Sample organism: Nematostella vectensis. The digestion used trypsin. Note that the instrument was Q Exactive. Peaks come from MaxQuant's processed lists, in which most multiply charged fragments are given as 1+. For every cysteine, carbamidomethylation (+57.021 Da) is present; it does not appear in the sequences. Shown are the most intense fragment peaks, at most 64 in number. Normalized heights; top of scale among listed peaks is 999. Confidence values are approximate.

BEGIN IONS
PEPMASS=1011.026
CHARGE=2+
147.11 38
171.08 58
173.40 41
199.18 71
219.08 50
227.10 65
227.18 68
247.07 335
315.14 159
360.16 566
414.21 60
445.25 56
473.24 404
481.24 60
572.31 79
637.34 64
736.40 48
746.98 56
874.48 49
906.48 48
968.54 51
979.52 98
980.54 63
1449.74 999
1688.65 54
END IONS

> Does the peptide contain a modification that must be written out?
Yes, modified as follows: deamidation on N1.

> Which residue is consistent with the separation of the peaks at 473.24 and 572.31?
The residue mass of valine (V) is 99.07, which matches the gap of 99.07.

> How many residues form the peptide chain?
Its length is 19 residues.

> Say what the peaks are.
y(1) = 147.11, II-CO internal = 199.18, a(2) = 219.08, PE internal = 227.10, II internal = 227.18, b(2) = 247.07, b(3) = 360.16, a(4) = 445.25, b(4) = 473.24, y(4) = 481.24, b(5) = 572.31, y(6) = 637.34, y(7) = 736.40, y(10) = 979.52, y(14) = 1449.74

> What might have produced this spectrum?
  N[+0.9840]MIIVPEMIGSVVGVYNGK: very strong

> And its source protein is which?
40S ribosomal protein S15 (NEMVEDRAFT_v1g181408, A7RS93), residues 86 to 104.

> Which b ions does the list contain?
b2, b3, b4 and b5.

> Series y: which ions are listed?
y1, y4, y6, y7, y10 and y14.